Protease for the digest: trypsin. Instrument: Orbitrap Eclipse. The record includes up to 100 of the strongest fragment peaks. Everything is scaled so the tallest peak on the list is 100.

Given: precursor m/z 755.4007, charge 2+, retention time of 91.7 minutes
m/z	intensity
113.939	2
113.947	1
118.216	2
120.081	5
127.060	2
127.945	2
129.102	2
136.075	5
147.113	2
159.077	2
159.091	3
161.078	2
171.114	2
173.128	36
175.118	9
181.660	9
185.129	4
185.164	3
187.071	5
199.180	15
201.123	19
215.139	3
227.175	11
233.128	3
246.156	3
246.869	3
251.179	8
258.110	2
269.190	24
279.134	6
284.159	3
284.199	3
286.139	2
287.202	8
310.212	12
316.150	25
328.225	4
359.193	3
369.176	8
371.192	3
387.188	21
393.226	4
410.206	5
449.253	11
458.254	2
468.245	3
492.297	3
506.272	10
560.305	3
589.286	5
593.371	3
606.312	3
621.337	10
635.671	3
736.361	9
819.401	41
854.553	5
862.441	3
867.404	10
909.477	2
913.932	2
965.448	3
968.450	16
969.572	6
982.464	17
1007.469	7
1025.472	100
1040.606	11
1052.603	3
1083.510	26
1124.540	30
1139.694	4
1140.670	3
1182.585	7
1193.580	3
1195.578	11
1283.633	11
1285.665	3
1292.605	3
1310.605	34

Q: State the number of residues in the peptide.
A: Its length is 13 residues.

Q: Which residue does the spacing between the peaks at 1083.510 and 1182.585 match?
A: The gap equals 99.075 and corresponds to valine (V), which has a residue mass of 99.068.

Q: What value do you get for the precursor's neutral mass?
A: The value is 1508.787 Da, the product of (m/z − 1.00728) and 2.

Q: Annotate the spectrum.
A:
- y1 +R, 175.118
- y4 +SPF, 506.272
- y7 +PTD, 819.401
- y7(2+), 410.206
- y8 +Y, 982.464
- y9 +T, 1083.510
- y10 +V, 1182.585
- y11 +T, 1283.633
- b2 +LL, 227.175
- b3 +T, 328.225
- y8-NH3, 965.448
- b3-H2O, 310.212
- a2, 199.180
- Imm-F, 120.081
- Imm-Y, 136.075

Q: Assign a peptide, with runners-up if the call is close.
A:
1. LLTVTYPTDSPFR, near certain
Looks chimeric with: TVDAVGTMDEVFAR (2+, m/z 755.86): b2 201.123, y2 246.156, b3 316.150, b4 387.188, y3 393.226, y4 492.297, y5 621.337, y6 736.361, y7 867.404, y8 968.450, y9 1025.472, y10 1124.540, y11 1195.578, y12 1310.605